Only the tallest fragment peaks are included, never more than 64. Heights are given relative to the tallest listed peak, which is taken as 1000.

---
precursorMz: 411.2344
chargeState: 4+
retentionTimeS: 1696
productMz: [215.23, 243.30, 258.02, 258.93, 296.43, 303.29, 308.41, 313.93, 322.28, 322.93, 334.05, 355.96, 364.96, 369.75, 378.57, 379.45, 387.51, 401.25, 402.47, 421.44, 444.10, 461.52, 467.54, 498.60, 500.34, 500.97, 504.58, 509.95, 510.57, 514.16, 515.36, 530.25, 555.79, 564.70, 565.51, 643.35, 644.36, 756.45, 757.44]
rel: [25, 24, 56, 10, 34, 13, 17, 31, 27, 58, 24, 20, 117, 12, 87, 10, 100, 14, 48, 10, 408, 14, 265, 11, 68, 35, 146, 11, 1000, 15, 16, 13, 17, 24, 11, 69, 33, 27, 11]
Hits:
- IERDELLEELVKR (almost certain)
Elemental formula: C71H124N20O24
Calculated mass: 1640.9097 Da
Share of listed intensity explained: 77%
Bond coverage: 6 of 12
Neutral mass: 1640.908 Da
Residues the ladder does not order: R3-E5, E8-L10, V11-R13
Annotated peaks:
m/z 510.57: y12+++
m/z 444.10: y7++
m/z 467.54: y11+++
m/z 504.58: y12-H2O+++
m/z 387.51: y6++
m/z 378.57: b6++ or y6-H2O++
m/z 643.35: b5
m/z 402.47: y3
m/z 296.43: y7+++
m/z 322.28: b5++
m/z 215.23: a2
m/z 334.05: y8+++
m/z 243.30: b2

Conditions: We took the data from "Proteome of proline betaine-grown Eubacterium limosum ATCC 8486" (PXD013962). The origin of the sample is Eubacterium limosum. Sample details: strain: ATCC 8486; material: cells; medium: defined medium with 50 mM proline betaine; treatment: growth substrate proline betaine. The digestion used trypsin. Analysis was carried out on Orbitrap Fusion. Fragment m/z values are accurate only to about 0.5.